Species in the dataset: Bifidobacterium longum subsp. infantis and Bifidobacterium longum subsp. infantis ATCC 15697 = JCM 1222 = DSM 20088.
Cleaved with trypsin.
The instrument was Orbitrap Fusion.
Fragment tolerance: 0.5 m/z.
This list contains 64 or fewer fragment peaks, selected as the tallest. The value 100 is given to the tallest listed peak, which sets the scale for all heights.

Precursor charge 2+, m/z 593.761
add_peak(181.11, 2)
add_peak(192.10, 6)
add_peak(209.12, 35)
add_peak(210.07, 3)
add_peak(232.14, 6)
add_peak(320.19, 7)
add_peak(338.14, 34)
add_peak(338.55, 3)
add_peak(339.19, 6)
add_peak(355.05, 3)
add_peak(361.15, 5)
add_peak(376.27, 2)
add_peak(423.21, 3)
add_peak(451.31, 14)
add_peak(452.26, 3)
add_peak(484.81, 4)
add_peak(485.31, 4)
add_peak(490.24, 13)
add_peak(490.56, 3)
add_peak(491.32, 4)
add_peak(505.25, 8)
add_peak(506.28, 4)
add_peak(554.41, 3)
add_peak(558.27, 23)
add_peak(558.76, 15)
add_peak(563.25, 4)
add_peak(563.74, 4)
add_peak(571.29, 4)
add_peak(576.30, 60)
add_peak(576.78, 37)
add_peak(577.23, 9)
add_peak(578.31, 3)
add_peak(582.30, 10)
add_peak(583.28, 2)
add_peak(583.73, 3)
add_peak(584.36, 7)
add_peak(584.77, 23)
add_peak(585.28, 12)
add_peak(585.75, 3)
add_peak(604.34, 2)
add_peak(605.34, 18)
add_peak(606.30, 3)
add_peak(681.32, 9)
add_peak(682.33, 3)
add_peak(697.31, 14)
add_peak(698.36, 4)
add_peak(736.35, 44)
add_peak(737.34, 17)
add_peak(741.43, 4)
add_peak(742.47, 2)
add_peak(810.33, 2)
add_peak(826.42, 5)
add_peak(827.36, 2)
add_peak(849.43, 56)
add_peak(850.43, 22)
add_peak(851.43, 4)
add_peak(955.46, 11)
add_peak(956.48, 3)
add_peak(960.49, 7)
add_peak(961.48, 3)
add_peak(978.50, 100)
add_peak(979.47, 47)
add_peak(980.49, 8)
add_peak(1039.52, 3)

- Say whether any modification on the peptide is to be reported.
  No, there is none to report.

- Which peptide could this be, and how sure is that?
  AHEIMDEEGR (almost certain)

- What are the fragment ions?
  181.11 is a2, 209.12 is b2, 232.14 is y2, 320.19 is b3-H2O, 338.14 is b3, 361.15 is y3, 423.21 is a4, 451.31 is b4, 452.26 is b4 M+1, 490.24 is y4, 558.27 is y9++, 582.30 is b5, 583.28 is b5 M+1, 584.77 is prec-H2O++, 605.34 is y5, 606.30 is y5 M+1, 697.31 is b6, 698.36 is b6 M+1, 736.35 is y6, 737.34 is y6 M+1, 826.42 is b7, 827.36 is b7 M+1, 849.43 is y7, 850.43 is y7 M+1, 955.46 is b8, 956.48 is b8 M+1, 960.49 is y8-H2O, 978.50 is y8, 979.47 is y8 M+1

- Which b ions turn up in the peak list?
  b2, b3, b4, b5, b6, b7 and b8.

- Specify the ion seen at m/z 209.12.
  The ion observed at m/z 209.12 is b2. It represents the first 2 residues (AH), charge 1+.

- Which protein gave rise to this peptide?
  Pyruvate kinase (Blon_1745, B7GSZ0, Bifidobacterium longum), residues 206 to 215 (other genes whose proteins hold it: 1).

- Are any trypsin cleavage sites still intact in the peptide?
  None were missed.